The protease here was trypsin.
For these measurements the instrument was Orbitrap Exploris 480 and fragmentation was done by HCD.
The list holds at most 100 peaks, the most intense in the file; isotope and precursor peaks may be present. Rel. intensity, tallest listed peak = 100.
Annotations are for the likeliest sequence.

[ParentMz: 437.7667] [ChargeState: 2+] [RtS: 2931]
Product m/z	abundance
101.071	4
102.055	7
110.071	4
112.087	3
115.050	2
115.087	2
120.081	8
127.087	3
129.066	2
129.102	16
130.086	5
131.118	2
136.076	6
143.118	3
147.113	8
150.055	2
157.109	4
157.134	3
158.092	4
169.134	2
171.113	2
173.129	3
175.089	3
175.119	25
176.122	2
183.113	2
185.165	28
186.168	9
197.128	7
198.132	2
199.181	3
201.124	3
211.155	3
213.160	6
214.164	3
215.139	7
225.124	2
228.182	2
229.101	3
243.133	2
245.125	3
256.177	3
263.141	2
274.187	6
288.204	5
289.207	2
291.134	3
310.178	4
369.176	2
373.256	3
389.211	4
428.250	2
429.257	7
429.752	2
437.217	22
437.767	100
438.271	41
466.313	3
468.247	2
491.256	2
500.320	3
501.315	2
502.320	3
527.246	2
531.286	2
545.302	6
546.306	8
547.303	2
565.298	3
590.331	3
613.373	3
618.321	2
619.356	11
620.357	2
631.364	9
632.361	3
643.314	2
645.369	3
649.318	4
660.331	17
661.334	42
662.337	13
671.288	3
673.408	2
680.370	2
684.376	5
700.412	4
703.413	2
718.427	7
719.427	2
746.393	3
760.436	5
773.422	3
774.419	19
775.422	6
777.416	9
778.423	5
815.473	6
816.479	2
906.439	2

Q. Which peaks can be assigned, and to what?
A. y1 = 175.119, y5 = 619.356, y5++ = 310.178, y6 = 718.427, b2 = 256.177, b4 = 466.313, b5 = 613.373, b6 = 700.412, y1-H2O = 157.109, y1-NH3 = 158.092, y2-NH3 = 245.125, a2 = 228.182, precursor-NH3++ = 429.257, precursor++ = 437.767, imm. R-NH3 = 112.087, imm. F = 120.081, y1 isotope = 176.122, precursor++ isotope = 438.271, y5 isotope = 620.357, y6 isotope = 719.427

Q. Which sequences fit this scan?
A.
1) RVPIFSR, probability 95%

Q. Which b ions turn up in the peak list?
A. b2, b4, b5 and b6.

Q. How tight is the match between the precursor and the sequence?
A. The calculated m/z equals 437.7665; accordingly, the error equals +0.4 ppm.

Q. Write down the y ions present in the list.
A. y1, y5 and y6.